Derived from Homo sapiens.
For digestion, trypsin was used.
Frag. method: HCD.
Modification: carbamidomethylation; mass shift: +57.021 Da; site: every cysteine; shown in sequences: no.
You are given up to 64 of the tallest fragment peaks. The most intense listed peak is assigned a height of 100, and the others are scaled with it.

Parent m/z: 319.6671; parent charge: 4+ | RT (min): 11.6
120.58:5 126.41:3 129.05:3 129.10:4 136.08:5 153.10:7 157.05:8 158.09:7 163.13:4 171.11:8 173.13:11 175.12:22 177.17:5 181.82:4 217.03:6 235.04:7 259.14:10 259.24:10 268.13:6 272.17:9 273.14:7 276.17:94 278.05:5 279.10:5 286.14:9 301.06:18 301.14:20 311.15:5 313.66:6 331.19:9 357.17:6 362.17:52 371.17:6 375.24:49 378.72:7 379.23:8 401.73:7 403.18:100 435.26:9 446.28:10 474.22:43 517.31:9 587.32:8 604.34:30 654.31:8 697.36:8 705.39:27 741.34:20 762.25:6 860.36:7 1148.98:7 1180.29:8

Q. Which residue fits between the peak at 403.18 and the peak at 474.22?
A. The gap is 71.04, which matches alanine (A), residue mass 71.04.

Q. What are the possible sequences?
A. RMDAPTSAAVTR
Probability: 99%

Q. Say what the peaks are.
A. y1-17 = 158.09, int(AV) = 171.11, y1 = 175.12, y2-17 = 259.14, y2 = 276.17, b5^2 = 286.14, b7-18^2 = 371.17, y3 = 375.24, y8^2 = 401.73, b3 = 403.18, y4 = 446.28, b4 = 474.22, y5 = 517.31, y6-17 = 587.32, y6 = 604.34, b6-18 = 654.31, y7 = 705.39, b7-18 = 741.34

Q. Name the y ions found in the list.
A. y1, y2, y3, y4, y5, y6, y7 and y8.

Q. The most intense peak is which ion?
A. Assignment for m/z 403.18: b3, i.e. the first 3 residues (RMD), charge 1+.

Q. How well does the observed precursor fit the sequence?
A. From the calculated m/z, 319.6673, an error of -0.6 ppm follows.

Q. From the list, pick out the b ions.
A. b3, b4 and b5.